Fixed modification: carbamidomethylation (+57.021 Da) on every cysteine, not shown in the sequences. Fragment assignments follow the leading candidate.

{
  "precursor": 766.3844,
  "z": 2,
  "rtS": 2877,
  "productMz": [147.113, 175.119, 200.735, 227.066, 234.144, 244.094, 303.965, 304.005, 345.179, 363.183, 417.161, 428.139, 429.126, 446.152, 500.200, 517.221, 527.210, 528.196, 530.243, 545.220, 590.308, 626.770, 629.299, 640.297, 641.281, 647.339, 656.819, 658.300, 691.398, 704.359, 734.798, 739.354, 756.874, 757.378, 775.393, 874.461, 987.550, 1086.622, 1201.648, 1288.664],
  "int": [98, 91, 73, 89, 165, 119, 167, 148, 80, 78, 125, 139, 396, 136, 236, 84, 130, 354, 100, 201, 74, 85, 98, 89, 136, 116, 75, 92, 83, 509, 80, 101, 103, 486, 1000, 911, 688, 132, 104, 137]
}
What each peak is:
147.113	y1
227.066	b2-NH3
234.144	y2
244.094	b2
345.179	y3-H2O
363.183	y3
417.161	internal DSDV
428.139	b4-H2O
429.126	b4-NH3
446.152	b4
517.221	a5
527.210	b5-H2O
528.196	b5-NH3
545.220	b5
590.308	y5
640.297	b6-H2O
641.281	b6-NH3
647.339	y6
658.300	b6
704.359	y7
739.354	b7-H2O
757.378	b7
775.393	y8
874.461	y9
987.550	y10
1086.622	y11
1201.648	y12
1288.664	y13
Rank 1: QDSDVLVAGGNIESK
Assignment confidence: very high
Runners-up: none
Formula: C63H106N18O26
Error: +1.1 ppm
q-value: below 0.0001
Protein match: Reticulon (RTN4, F1N405)
Taxon: Bos taurus

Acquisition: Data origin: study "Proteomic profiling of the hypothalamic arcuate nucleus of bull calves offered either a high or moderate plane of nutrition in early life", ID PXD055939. Derived from Bos taurus. Recorded for this sample: material: hypothalamic arcuate nucleus. Protein digestion was performed with trypsin. The mass spectrometer used was Q Exactive HF, with HCD as the fragmentation method.